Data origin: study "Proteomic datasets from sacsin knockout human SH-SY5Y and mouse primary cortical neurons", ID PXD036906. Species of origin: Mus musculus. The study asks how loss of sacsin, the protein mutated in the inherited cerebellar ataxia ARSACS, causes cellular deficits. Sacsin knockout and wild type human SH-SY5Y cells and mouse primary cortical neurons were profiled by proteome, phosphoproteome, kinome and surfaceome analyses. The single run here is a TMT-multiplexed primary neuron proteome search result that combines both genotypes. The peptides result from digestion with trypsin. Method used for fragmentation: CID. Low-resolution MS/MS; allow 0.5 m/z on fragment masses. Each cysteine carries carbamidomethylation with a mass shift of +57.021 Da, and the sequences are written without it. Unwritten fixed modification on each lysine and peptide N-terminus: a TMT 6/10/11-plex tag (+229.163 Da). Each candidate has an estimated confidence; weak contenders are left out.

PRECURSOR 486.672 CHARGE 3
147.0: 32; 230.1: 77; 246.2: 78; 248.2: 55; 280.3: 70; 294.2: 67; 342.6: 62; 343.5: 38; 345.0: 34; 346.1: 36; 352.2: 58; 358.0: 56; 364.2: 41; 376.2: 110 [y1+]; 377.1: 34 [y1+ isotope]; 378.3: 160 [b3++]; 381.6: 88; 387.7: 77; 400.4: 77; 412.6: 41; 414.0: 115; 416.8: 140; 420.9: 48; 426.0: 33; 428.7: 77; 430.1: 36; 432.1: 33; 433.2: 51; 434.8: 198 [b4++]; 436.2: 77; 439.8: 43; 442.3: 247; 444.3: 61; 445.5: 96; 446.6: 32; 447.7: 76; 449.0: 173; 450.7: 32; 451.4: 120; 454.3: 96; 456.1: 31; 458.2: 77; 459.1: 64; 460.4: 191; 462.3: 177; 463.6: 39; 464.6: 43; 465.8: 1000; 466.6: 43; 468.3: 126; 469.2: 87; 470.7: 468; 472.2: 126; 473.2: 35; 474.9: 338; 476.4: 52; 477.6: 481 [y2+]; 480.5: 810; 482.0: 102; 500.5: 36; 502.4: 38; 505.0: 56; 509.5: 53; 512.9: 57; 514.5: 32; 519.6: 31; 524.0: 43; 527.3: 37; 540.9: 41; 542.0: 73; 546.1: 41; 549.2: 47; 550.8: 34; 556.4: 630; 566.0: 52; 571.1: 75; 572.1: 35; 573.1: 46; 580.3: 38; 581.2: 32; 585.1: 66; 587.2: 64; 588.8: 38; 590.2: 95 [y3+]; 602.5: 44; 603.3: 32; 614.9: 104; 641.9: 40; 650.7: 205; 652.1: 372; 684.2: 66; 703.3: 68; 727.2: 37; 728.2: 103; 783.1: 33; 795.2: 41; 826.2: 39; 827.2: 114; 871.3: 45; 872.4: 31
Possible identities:
  KPALLTK: 98%
Formula: C60[13C]12H127N12[15N]3O15 | Calculated monoisotopic mass: 1456.9950 Da | Taxon: Mus musculus | Observed mass: 1456.994 Da | Order not shown by the fragments: K1-A3